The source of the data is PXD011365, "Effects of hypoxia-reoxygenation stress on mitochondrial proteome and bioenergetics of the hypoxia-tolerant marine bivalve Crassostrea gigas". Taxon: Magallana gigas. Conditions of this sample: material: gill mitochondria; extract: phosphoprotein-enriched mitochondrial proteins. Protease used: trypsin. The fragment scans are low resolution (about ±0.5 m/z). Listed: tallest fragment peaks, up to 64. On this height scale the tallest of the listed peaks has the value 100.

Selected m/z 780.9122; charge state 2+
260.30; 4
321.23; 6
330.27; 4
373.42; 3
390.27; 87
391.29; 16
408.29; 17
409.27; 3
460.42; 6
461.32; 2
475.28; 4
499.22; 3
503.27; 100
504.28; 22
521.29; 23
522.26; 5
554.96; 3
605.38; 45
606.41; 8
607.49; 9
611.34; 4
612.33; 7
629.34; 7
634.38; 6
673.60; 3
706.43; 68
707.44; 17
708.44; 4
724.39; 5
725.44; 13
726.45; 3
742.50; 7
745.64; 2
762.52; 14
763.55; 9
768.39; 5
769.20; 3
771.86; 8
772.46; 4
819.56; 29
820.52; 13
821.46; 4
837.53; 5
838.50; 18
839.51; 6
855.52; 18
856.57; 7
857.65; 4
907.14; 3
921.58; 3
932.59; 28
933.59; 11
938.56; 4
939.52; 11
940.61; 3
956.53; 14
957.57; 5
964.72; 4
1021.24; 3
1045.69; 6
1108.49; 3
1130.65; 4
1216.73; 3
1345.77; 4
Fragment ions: b5-NH3 499.22, y4 605.38, y4 13C 606.41, b6-H2O 611.34, b6-NH3 612.33, b6 629.34, y11 2+ 673.60, y5 706.43, y5 13C 707.44, b7-H2O 724.39, b7-NH3 725.44, b7-NH3 13C 726.45, b7 742.50, y6 819.56, y6 13C 820.52, b8-H2O 837.53, b8-NH3 838.50, b8-NH3 13C 839.51, b8 855.52, b8 13C 856.57, y7 932.59, y7 13C 933.59, b9-H2O 938.56, b9-NH3 939.52, b9-NH3 13C 940.61, b9 956.53, b9 13C 957.57, y8 1045.69, y10 1216.73, y11 1345.77
Call: SQEGNLLITPWFR
ID confidence: 99%
Modified residues: none
Elemental formula: C72H109N19O20
Calculated monoisotopic mass: 1559.8096 Da
Precursor error: +0.1 ppm
Intensity explained: 49%
Bonds covered: 7 of 12
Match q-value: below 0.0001
Protein: isopentenyl-diphosphate Delta-isomerase (CGI_10025633, K1QWQ2)
Observed mass: 1559.810 Da
Residues the ladder does not order: S1-Q2, G4-N5, P10-R13